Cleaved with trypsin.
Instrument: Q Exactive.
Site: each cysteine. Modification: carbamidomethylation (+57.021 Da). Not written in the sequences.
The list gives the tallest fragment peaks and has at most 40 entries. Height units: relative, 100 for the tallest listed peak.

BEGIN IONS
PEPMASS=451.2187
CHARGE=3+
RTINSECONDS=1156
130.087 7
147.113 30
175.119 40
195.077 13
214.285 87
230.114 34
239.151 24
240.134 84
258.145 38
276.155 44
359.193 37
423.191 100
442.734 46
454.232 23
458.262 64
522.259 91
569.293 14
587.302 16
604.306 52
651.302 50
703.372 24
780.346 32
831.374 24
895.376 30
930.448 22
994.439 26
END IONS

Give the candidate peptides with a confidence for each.
* TQKVDEEVM(ox)EK (0.99)

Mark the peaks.
  423.191 y3
  522.259 y4
  458.262 y4-CH4SO
  651.302 y5
  276.155 y2
  258.145 y2-H2O
  359.193 y3-CH4SO
  230.114 b2
  780.346 y6
  895.376 y7
  147.113 y1
  994.439 y8
  831.374 y7-CH4SO
  930.448 y8-CH4SO
  587.302 y5-CH4SO
  130.087 y1-NH3

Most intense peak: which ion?
The peak at m/z 423.191 comes from y3, that is, the last 3 residues (MEK), charge 1+.

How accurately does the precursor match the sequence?
Error +0.4 ppm vs. calculated m/z 451.2185.